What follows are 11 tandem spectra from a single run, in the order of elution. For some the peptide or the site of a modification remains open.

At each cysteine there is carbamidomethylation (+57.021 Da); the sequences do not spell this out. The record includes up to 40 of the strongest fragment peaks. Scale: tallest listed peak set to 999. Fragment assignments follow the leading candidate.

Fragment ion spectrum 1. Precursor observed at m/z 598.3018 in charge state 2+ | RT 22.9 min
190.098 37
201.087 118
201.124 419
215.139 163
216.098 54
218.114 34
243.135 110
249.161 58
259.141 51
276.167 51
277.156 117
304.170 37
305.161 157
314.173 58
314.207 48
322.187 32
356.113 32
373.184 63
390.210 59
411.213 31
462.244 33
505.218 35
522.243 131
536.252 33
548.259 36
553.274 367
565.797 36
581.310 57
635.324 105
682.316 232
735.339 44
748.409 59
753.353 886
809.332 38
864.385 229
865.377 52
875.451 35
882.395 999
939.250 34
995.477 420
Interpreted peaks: 753.353: y_6, 882.395: y_7 +E, 995.477: y_8 +I, 201.124: b_2 +VT, 314.207: b_3 +I, 735.339: y_6-H2O, 864.385: y_7-H2O, 215.139: int TI, 216.098: int NT, 243.135: int IE
Likeliest peptide: VTIENTERYA 75%; or another sequence or form 25%

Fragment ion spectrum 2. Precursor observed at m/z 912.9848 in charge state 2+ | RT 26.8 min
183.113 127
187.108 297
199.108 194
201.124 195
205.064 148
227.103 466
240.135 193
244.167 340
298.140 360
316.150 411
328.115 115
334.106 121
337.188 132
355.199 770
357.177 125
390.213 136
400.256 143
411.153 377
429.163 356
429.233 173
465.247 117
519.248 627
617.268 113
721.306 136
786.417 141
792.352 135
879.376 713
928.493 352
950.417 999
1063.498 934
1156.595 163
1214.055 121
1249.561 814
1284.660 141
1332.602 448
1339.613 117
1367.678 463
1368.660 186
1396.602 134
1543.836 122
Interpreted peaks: none made
Likeliest peptide: unknown
Part of the spectrum fits: VTDIM[+15.9949]GEIASASDEQSR (2+, m/z 912.92): 201.124: b_2, 316.150: b_3, 390.213: y_3, 429.233: b_4, 519.248: y_4, 721.306: y_6, 792.352: y_7, 879.376: y_8, 950.417: y_9, 1063.498: y_10, 1249.561: y_12, 1396.602: y_13

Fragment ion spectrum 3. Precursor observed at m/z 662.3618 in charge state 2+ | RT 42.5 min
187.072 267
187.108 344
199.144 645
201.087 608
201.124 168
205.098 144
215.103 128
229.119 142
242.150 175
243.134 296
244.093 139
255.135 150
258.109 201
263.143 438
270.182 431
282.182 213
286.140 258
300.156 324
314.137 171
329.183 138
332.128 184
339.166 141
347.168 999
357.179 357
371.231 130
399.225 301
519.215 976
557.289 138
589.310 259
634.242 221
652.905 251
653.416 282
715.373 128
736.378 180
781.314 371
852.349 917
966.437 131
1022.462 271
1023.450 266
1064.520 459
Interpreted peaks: 589.310: b_5, 736.378: b_6 +F, 1064.520: b_10
Likeliest peptide: RFAVDFVGGDLK 30%; or another sequence or form 70%

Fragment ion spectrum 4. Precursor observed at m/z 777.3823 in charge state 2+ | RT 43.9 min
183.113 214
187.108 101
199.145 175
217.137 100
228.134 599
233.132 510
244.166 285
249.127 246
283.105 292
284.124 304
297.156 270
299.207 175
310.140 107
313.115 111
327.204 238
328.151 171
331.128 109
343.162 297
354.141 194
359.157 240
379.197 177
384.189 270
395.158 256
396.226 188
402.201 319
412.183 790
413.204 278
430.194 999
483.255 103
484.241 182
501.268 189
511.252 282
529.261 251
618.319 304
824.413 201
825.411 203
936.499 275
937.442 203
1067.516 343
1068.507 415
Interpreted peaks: none made
Likeliest peptide: no peptide assigned

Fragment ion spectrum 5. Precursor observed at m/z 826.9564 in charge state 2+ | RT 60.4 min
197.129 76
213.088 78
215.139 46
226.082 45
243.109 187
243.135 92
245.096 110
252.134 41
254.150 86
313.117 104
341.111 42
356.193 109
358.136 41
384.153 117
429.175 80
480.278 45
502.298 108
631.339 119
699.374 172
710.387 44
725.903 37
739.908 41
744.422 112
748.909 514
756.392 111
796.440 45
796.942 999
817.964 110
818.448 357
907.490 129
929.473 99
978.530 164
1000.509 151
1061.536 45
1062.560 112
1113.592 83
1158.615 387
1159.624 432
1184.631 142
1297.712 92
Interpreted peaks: 929.473: y_8, 1000.509: y_9 +A, 1113.592: y_10 +L, 1184.631: y_11 +A, 1297.712: y_12 +L, 243.109: b_2 +NQ, 356.193: b_3 +L, 226.082: b_2-NH3, 907.490: b_9-NH3, 818.448: p-NH3++
Likeliest peptide: NQLLALAAENPELTR 90%
Elemental formula: C71H121N21O24; Cleavages seen: 6 of 14

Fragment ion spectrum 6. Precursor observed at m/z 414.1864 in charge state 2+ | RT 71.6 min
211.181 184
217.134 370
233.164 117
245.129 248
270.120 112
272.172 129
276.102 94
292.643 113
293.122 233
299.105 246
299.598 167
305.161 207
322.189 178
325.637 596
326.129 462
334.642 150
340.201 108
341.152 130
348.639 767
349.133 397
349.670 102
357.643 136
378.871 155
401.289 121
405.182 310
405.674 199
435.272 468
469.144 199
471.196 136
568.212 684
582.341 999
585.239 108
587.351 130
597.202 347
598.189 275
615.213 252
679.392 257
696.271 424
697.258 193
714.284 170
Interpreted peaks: none made
Likeliest peptide: no peptide assigned

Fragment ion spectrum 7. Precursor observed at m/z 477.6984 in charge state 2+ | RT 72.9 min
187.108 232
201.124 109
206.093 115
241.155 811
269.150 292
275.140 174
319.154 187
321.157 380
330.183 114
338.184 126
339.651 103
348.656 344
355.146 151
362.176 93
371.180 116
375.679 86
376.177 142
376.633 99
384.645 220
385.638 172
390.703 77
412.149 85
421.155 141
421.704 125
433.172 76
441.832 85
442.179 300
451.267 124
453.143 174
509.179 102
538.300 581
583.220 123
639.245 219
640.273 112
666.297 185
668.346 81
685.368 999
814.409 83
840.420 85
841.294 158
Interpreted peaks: none made
Likeliest peptide: not identified

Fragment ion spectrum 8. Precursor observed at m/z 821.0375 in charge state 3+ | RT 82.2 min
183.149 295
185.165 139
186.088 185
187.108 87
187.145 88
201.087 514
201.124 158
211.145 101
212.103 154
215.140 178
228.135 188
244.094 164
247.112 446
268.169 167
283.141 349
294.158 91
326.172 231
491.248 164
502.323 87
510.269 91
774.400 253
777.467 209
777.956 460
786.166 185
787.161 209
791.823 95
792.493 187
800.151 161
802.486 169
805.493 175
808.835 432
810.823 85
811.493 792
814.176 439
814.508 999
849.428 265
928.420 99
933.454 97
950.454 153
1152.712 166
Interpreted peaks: none made
Likeliest peptide: no confident match

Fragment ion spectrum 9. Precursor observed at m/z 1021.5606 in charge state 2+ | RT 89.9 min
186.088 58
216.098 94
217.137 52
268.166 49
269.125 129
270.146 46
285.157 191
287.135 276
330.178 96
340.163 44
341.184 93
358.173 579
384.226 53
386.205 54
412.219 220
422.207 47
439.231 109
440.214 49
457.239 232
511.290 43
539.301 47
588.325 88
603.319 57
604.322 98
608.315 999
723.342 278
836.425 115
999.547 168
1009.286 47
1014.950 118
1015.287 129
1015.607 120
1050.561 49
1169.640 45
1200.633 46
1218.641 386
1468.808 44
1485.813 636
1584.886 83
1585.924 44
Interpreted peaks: none made
Likeliest peptide: no confident match

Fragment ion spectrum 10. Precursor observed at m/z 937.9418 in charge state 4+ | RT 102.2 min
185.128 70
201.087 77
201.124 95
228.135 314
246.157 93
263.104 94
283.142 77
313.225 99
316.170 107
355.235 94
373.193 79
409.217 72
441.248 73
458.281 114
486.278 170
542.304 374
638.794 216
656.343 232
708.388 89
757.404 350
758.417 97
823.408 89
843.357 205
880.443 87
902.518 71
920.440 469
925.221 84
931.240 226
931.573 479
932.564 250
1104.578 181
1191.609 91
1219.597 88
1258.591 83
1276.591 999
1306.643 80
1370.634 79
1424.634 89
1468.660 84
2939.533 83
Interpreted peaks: 246.157: y_2 +AR, 542.304: y_5 +PAQ, 656.343: y_6 +N, 757.404: y_7 +T, 920.440: y_8 +Y, 1104.578: y_10 +AL, 1219.597: y_11 +D, 263.104: b_2 +FD, 228.135: int LGG, 283.142: int NPA, 441.248: int VQVN
Likeliest peptide: FDVSVEAELGQLGGQEDDVQVNEADALYTNPAQAR 60%; or another sequence or form 40%

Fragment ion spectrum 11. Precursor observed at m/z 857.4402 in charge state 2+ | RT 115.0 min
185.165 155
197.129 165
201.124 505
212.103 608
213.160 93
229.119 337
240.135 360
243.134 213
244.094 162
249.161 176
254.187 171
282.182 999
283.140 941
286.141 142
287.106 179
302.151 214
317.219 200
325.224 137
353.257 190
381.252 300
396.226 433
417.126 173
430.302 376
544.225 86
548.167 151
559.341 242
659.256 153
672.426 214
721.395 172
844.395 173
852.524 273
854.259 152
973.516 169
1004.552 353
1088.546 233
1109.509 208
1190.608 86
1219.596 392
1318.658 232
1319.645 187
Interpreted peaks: none made
Likeliest peptide: unknown

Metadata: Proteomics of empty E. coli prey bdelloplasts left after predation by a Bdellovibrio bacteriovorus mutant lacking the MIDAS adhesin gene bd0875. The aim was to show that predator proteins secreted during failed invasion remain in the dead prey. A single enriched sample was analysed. The proteins were cleaved with trypsin. The spectra come from Q Exactive, and fragmentation was by HCD.